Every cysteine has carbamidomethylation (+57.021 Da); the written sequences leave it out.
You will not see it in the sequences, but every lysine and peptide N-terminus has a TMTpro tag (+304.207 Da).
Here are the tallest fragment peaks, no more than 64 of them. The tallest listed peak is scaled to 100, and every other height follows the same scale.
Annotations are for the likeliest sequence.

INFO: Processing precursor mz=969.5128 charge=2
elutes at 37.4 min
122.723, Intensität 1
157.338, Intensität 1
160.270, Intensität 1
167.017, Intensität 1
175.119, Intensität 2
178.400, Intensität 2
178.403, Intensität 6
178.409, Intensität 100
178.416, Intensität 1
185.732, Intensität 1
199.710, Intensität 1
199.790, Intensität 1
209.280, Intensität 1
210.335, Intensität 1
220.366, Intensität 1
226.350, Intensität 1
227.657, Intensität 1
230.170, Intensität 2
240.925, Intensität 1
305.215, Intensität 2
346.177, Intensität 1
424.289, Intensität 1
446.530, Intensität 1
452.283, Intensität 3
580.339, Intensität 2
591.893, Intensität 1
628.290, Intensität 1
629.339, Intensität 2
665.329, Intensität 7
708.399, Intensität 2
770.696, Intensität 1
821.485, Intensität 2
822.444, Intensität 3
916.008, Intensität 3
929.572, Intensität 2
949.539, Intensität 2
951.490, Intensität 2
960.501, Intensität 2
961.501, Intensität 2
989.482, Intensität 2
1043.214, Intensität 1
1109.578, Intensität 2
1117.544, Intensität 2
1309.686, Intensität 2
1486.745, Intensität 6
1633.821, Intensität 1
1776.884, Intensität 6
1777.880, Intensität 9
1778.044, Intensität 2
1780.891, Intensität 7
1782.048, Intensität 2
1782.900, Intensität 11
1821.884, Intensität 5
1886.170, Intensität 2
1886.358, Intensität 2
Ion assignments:
m/z 175.119: y1
m/z 629.339: y6
m/z 989.482: y9
m/z 1117.544: y10
m/z 1486.745: y14
m/z 452.283: b1
m/z 580.339: b3
m/z 708.399: b4
m/z 821.485: b5
m/z 949.539: b6
m/z 1109.578: b7
m/z 1309.686: b9
m/z 424.289: a1
m/z 960.501: parent-H2O++
m/z 305.215: tag ion
Rank 1: FGAQLQCVTGPQATR
Probability: 0.90
Alternatives: none found
Modified residues: only the fixed ones | Elemental formula: C77[13C]7H137N23[15N]2O25S | Theoretical neutral mass: 1937.0114 Da | Error: -0.2 ppm | Matched intensity: 14% | Backbone bonds with an ion: 8 of 14 | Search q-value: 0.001 | Organism: Homo sapiens

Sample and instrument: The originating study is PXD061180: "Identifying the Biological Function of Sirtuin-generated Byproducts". The material is from Homo sapiens. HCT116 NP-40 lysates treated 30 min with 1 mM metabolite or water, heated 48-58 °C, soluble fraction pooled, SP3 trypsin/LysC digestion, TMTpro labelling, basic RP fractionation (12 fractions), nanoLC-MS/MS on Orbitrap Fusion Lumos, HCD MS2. Conditions of this sample: strain: HCT116; material: cell lysate; extract: soluble fraction after 48-58 °C heat gradient; multiplexed treatments: water control, O-acetyl-ADP-ribose, ADP-ribose, nicotinamide, NAD, AMP (1 mM each). Protease for the digest: trypsin. The spectra come from Orbitrap Fusion Lumos, and fragmentation was by HCD.